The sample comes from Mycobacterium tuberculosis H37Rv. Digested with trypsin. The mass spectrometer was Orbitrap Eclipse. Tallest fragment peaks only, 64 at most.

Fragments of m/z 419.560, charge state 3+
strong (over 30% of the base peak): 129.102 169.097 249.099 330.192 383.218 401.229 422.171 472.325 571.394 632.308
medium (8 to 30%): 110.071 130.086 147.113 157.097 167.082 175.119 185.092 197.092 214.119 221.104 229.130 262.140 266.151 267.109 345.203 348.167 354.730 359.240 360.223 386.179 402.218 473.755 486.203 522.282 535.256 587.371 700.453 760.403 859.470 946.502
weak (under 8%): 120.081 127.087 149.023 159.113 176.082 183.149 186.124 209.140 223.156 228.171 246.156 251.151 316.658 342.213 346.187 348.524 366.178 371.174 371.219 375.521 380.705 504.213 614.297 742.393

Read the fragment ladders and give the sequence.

The 3+ precursor at m/z 419.560 corresponds to a neutral mass of 1255.658 Da.

The y ladder begins at 19.018 (water plus a proton) and is read from the C-terminus:
y1 147.113: +128.095 = K
y2 262.140: +115.027 = D
y3 422.171: +160.031 = C(+57.02)
y4 535.256: +113.085 = L/I
y5 632.308: +97.052 = P
y6 760.403: +128.095 = K
y7 859.470: +99.067 = V
y8 946.502: +87.032 = S
What is left from the last y ion to MH+: 310.16 = a gap that this step does not resolve

Sequence with mass gaps: [310.16 Da]SVKPLC(cam)DK. Any L could be I.

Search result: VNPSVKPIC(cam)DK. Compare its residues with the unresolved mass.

The gap of 310.16 is VNP, calculated 310.164.
Whole peptide: calculated 1255.659 Da, measured 1255.658.

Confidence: very high, 99%
Ions assigned: y5 at 632.308, y1-H2O at 129.102, y3 at 422.171, y6 at 760.403, y9++ at 522.282, b2-NH3 at 197.092, int(PIC(cam)D) at 486.203, y8 at 946.502, b2 at 214.119, y4 at 535.256, y1-NH3 at 130.086, y1 at 147.113, y2 at 262.140, y7 at 859.470, y8++ at 473.755, y6++ at 380.705, int(PIC(cam)) at 371.174, y5-H2O at 614.297, a2 at 186.124, y9+++ at 348.524, y5++ at 316.658, y6-H2O at 742.393
Probable co-eluting peptide: EHVLLAR/2 at m/z 419.25, with y1 at 175.119, y2 at 246.156, b2 at 267.109, y3 at 359.240, b3 at 366.178, y4 at 472.325, y5 at 571.394